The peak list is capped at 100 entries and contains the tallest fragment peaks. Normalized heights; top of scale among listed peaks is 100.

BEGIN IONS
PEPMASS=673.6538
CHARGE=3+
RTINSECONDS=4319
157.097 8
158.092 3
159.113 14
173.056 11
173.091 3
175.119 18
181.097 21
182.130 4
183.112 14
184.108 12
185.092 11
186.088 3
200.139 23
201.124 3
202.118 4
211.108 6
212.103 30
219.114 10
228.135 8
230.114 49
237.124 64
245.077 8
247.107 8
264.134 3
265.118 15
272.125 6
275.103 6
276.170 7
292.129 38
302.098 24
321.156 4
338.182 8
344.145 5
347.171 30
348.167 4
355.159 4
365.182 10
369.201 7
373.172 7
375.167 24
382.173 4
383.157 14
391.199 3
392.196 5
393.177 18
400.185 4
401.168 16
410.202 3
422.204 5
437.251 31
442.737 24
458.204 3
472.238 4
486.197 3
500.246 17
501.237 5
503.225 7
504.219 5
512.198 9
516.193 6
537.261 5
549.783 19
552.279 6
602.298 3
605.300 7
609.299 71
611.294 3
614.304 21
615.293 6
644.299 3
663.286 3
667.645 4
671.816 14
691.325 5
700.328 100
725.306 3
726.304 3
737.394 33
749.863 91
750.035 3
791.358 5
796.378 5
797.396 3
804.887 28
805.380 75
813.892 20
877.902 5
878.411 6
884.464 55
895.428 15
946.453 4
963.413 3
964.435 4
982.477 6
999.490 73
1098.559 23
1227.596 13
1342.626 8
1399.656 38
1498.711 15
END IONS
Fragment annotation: 175.119 (y1 +R), 338.182 (y2 +Y), 437.251 (y3 +V), 552.279 (y4 +D), 609.299 (y5 +G), 737.394 (y6 +K), 369.201 (y6^2), 884.464 (y7 +F), 442.737 (y7^2), 999.490 (y8 +D), 500.246 (y8^2), 1098.559 (y9 +V), 549.783 (y9^2), 1227.596 (y10 +E), 614.304 (y10^2), 1342.626 (y11 +D), 671.816 (y11^2), 1399.656 (y12 +G), 700.328 (y12^2), 1498.711 (y13 +V), 749.863 (y13^2), 813.892 (y14^2 +Q), 895.428 (y15^2 +Y), 230.114 (b3 +GAT), 393.177 (b4 +Y), 158.092 (y1-NH3), 321.156 (y2-NH3), 605.300 (y10-H2O^2), 691.325 (y12-H2O^2), 804.887 (y14-H2O^2), 805.380 (y14-NH3^2), 212.103 (b3-H2O), 375.167 (b4-H2O), 503.225 (b5-H2O), 602.298 (b6-H2O), 202.118 (a3), 365.182 (a4), 667.645 (prec-H2O^3), 157.097 (int VG), 173.056 (int GD), 173.091 (int AT), 200.139 (int QV-CO), 228.135 (int QV), 237.124 (int TY-CO), 245.077 (int DE), 247.107 (int TY-H2O), 264.134 (int YQ-CO), 265.118 (int TY), 272.125 (int VGD), 276.170 (int FK), 292.129 (int YQ), 302.098 (int GDE), 344.145 (int DEV), 391.199 (int YQV), 400.185 (int QVGD), 401.168 (int VGDE)
ID: GATYQVGDEVDFKGDVYR, probability 0.99
PTMs: none; Formula: C89H131N23O31; Error: +0.7 ppm; Cleavages seen: 15 of 17; Measured neutral mass: 2017.940 Da

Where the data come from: Species listed for the study: Ramazzottius varieornatus and Hypsibius exemplaris. Storage cells from 100 starved adults per replicate isolated in HBSS, filtered (35 µm), processed with iST kit (lysis, trypsin digestion); nanoLC C18 120 min gradient, Orbitrap Exploris 480 with FAIMS (CV -45/-60), DDA HCD. Experimental condition: material: storage cells; treatment: starved 48 h. Digestion protease: trypsin. Instrument: Orbitrap Exploris 480 (fragmentation by HCD).